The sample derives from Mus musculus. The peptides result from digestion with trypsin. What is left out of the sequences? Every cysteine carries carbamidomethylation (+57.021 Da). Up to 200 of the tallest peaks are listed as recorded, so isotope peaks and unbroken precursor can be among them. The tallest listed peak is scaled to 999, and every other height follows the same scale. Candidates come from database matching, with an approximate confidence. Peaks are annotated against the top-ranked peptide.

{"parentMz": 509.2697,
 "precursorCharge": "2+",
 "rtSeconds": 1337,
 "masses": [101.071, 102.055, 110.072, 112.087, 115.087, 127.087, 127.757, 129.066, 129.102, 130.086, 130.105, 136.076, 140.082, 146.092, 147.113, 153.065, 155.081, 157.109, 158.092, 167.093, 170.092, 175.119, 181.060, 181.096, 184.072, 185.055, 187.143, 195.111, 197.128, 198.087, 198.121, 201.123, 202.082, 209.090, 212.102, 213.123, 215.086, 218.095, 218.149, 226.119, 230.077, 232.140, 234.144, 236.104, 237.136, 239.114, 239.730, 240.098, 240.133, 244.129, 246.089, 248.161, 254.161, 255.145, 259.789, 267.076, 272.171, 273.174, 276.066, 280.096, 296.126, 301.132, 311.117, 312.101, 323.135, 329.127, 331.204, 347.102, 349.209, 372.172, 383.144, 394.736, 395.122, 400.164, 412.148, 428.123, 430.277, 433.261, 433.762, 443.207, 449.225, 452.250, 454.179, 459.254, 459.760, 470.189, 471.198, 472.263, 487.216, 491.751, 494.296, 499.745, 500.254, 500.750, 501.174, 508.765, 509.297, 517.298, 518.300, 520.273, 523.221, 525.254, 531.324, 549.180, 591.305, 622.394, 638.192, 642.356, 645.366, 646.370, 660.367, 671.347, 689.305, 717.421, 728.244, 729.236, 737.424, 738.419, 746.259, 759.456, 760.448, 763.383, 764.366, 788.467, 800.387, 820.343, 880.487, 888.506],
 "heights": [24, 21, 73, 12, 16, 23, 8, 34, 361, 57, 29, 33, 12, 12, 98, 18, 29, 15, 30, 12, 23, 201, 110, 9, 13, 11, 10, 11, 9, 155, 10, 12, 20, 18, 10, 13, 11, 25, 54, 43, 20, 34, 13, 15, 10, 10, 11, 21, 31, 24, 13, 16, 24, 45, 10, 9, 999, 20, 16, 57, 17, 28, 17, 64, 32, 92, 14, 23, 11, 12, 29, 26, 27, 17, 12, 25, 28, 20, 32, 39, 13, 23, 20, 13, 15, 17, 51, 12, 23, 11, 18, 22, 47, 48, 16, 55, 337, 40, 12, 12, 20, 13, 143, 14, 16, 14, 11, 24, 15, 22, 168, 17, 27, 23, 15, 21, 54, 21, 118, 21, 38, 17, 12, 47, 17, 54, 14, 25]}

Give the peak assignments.
| m/z | ion |
|---|---|
| 175.119 | y1 |
| 660.367 | y6 |
| 531.324 | y5 |
| 788.467 | y7 |
| 232.140 | y2 |
| 158.092 | y1-NH3 |
| 430.277 | y4 |
| 394.736 | y7++ |
| 642.356 | y6-H2O |
| 487.216 | b4 |
| 452.250 | y8++ |
| 102.055 | immonium E |
| 202.082 | a2 |
| 230.077 | b2 |
| 470.189 | b4-NH3 |
| 157.109 | y1-H2O |
| 112.087 | immonium R-NH3 |

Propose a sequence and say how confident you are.
* NDKETVVGR (99%)